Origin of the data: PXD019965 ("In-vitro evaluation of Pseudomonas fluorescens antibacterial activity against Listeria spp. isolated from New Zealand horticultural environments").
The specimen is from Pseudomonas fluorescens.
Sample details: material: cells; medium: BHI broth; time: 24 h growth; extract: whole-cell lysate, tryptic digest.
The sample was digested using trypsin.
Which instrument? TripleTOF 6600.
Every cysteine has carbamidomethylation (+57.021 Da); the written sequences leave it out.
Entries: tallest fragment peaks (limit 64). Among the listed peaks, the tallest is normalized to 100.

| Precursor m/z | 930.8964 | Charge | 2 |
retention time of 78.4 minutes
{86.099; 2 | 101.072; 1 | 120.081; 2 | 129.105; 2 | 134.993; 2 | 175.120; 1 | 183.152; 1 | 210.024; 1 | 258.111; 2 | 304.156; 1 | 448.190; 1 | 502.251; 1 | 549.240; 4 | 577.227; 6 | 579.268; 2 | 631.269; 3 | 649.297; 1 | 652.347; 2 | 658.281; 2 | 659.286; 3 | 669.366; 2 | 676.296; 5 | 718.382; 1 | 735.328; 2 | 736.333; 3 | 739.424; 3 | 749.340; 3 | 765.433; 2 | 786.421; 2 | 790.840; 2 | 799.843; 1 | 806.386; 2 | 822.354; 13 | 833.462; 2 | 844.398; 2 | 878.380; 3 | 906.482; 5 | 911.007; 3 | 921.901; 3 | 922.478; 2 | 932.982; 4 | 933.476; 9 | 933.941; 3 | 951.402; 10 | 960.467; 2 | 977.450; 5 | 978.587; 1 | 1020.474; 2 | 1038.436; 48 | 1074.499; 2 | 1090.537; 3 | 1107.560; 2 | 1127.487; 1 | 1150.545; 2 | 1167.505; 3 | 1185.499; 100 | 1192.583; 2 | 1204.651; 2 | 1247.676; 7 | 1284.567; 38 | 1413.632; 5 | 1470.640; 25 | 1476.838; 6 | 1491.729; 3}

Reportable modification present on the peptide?
No, none to report.

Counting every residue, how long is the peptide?
Peptide length = 15 residues.

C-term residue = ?
Arginine, R.

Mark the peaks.
y1 +R 175.120, y2 +E 304.156, y4 +NM 549.240, y5 +W 735.328, y6 +S 822.354, y7 +E 951.402, y8 +S 1038.436, y9 +F 1185.499, y10 +V 1284.567, y11 +E 1413.632, y12 +G 1470.640, y13^2 +Q 799.843, b4 448.190, b5 +E 577.227, b6 +V 676.296, y9-H2O 1167.505, y13-H2O^2 790.840, b6-H2O 658.281, p-H2O^2 921.901, immonium Q 101.072, immonium F 120.081

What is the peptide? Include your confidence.
FDQGEVFSESWNMER
Probability correct: 99%